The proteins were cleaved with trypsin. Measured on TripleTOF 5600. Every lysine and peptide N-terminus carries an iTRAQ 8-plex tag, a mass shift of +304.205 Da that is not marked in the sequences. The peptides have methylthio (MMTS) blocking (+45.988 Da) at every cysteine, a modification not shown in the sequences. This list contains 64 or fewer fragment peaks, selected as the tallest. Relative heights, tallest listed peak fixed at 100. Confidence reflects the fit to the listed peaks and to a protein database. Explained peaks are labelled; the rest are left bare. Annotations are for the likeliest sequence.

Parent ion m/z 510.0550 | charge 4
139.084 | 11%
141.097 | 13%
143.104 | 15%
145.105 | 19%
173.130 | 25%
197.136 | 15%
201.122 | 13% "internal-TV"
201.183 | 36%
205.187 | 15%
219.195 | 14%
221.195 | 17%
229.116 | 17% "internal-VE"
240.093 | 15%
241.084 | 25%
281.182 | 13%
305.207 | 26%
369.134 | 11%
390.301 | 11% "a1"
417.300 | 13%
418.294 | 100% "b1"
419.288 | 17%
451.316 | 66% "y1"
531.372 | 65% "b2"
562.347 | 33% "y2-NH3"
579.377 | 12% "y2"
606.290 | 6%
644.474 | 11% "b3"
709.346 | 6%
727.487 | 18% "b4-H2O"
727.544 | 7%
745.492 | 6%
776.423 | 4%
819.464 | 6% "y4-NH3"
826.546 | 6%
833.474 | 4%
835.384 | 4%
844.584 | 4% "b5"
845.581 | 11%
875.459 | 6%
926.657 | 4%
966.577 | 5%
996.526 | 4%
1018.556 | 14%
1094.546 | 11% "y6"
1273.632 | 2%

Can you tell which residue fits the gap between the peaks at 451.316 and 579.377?
The peaks are 128.061 apart, matching glutamine (Q) with residue mass 128.059.

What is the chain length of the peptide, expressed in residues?
12 residues.

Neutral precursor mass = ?
A neutral mass of 2036.191 Da follows from (m/z − 1.00728) × 4.

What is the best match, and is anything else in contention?
IIITVVEEQEQK 0.99

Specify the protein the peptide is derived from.
Plectin (PLEC, Q15149), residues 3095 to 3106.